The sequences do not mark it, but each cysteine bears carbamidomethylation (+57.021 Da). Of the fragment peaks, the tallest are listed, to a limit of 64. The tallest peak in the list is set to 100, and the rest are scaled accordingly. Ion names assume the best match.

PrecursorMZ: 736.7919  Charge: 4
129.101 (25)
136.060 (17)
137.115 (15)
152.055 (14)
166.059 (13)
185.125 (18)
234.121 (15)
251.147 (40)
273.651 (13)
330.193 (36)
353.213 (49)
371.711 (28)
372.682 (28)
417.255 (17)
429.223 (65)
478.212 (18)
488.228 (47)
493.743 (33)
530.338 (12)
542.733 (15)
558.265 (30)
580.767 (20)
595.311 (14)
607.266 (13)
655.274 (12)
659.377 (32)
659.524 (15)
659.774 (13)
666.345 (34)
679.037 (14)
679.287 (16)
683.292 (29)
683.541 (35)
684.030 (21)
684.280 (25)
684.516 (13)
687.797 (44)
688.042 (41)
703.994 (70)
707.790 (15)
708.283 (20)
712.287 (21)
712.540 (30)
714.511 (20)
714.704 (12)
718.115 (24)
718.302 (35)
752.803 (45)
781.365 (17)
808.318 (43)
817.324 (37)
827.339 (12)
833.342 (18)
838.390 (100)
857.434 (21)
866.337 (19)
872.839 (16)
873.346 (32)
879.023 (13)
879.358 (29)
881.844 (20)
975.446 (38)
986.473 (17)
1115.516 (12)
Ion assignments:
y1: 185.125
y3: 353.213
y5: 595.311
y6: 666.345
y7: 781.365
y8: 838.390
y9: 975.446
y9^2+: 488.228
y11^2+: 580.767
y13^2+: 718.302
b2: 251.147
b3: 417.255
b4: 530.338
b5: 659.377
b5^2+: 330.193
b7^2+: 478.212
b8^2+: 542.733
y14-98^2+: 752.803
y15-98^2+: 817.324
y16-98^2+: 881.844
b6-98^2+: 371.711
b7-98: 857.434
b7-98^2+: 429.223
b8-98: 986.473
b8-98^2+: 493.743
b9-98: 1115.516
b9-98^2+: 558.265
precursor-98^4+: 712.287
precursor-98^4+ 13C: 712.540
Proposed sequence: LHR(+10.01)IET(+79.97)DEEES(+79.97)CDNAHGDANQPAR(+10.01)
How sure: 0.99
PTMs: a heavy SILAC label on R3, phosphorylation on T6, phosphorylation on S11 and a heavy SILAC label on R24 | Formula: C97[13C]12H172N30[15N]8O51P2S | Calculated mass: 2943.1395 Da | Precursor error: -0.3 ppm | Matched intensity: 54% | Protein: Remodeling and spacing factor 1 (RSF1, Q96T23) | Observed mass: 2943.138 Da | Order taken from the database: L1-H2, T6-D7, E9-S11, C12-D13, N14-A15, N20-Q21, P22-A23

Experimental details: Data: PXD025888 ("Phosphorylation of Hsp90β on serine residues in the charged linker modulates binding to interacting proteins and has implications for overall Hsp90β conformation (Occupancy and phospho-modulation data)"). Species sampled: Homo sapiens. These spectra were measured on Orbitrap Fusion.